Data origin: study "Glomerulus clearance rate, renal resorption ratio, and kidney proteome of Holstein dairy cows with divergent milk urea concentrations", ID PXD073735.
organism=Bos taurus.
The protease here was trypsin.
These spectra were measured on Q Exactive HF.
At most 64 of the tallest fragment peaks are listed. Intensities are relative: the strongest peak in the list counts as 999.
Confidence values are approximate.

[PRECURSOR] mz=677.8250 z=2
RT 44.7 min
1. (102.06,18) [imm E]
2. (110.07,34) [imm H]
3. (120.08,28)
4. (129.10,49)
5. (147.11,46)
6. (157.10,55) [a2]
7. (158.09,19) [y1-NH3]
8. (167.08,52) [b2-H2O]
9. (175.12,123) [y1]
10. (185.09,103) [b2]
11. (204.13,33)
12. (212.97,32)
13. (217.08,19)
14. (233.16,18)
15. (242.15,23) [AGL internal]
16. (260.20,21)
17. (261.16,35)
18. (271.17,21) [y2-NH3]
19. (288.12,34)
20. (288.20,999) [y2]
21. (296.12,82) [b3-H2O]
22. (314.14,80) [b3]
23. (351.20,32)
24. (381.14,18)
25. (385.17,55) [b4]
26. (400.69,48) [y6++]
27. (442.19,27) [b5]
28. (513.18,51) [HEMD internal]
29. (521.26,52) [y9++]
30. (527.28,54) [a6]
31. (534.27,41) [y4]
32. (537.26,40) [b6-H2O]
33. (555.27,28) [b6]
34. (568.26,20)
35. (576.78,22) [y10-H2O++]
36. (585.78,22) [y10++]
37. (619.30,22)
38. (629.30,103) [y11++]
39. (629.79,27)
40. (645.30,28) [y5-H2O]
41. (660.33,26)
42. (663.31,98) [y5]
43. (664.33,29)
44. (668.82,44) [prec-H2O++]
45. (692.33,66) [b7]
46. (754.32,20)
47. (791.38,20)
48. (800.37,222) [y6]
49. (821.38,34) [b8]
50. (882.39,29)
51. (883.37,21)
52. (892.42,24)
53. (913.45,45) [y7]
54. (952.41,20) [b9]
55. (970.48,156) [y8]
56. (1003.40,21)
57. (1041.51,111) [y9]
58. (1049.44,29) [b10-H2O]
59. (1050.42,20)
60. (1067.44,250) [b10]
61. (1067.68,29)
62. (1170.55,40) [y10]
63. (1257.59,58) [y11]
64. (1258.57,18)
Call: PSEAGLHEMDIR
Confidence: 0.99
Alternative assignments: none found
Mods: none | Elemental formula: C56H91N17O20S | Monoisotopic mass: 1353.6347 Da | Precursor error: +0.6 ppm | Intensity explained: 83% | Bond coverage: 11 of 11 | Observed mass: 1353.635 Da | Order not fixed by the main ion series: none